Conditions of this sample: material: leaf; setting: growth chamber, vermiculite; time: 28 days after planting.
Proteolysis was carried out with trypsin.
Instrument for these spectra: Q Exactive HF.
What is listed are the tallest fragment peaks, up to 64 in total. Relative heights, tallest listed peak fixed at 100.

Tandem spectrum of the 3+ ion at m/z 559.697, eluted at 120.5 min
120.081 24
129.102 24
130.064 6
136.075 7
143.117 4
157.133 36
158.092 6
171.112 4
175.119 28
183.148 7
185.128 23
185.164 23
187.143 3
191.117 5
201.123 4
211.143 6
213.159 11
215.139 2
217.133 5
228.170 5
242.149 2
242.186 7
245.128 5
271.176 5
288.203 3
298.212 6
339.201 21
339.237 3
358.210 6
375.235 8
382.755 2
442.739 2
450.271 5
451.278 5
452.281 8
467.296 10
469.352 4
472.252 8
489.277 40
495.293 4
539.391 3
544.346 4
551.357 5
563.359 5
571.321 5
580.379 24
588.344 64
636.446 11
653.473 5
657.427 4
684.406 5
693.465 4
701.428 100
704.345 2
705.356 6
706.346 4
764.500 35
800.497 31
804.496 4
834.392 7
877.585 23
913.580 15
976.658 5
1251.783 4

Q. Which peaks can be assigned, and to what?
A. 175.119 y1, 288.203 y2, 375.235 y3, 489.277 y4, 588.344 y5, 701.428 y6, 800.497 y7, 913.580 y8, 1251.783 y11, 185.128 b2, 298.212 b3, 636.446 b6, 764.500 b7, 382.755 b7 2+, 877.585 b8, 976.658 b9, 158.092 y1-NH3, 271.176 y2-NH3, 358.210 y3-NH3, 472.252 y4-NH3, 571.321 y5-NH3, 684.406 y6-NH3, 157.133 a2, 183.148 internal PL-CO, 185.164 internal LV-CO, 201.123 internal SL, 211.143 internal PL, 213.159 internal LV, 242.149 internal LQ, 242.186 internal IK, 339.201 internal PLQ, 339.237 internal IKP, 467.296 internal KPLQ, 551.357 internal PLQLV

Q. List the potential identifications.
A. ALIKPLQLVLVNSLR
Est. probability: 0.99